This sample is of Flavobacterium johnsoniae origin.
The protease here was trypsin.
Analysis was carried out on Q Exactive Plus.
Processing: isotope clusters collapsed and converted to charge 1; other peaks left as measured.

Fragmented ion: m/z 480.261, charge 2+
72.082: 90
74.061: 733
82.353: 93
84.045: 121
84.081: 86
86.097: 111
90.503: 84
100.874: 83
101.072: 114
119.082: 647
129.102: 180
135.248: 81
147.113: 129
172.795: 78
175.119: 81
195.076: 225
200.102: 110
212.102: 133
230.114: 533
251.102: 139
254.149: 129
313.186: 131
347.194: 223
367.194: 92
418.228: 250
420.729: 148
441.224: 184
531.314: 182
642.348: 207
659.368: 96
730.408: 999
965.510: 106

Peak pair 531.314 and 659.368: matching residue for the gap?
A gap of 128.054 fits glutamine (Q), residue mass 128.059.

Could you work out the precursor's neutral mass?
That works out to 958.507 Da: (m/z − 1.00728) × 2.

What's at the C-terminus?
Lysine, K.

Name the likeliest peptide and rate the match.
TQAQLAAEK
Conf.: 0.99
Competing matches: none close

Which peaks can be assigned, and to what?
y1 at 147.113, y3 at 347.194, y4 at 418.228, y5 at 531.314, y6 at 659.368, y7 at 730.408, b2 at 230.114, y1-18 at 129.102, y6-17 at 642.348, y8-18^2 at 420.729, b2-18 at 212.102, a1 at 74.061, int. QA at 200.102, int. AQL at 313.186, E-18 immonium at 84.045, K-17 immonium at 84.081, L/I immonium at 86.097, Q immonium at 101.072

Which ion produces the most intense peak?
For m/z 730.408, the assignment is y7: the last 7 residues (AQLAAEK), charge 1+.

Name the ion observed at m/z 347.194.
That's y3 at m/z 347.194, in other words the last 3 residues (AEK), charge 1+.

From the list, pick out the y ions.
y1, y3, y4, y5, y6 and y7.

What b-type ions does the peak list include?
b2.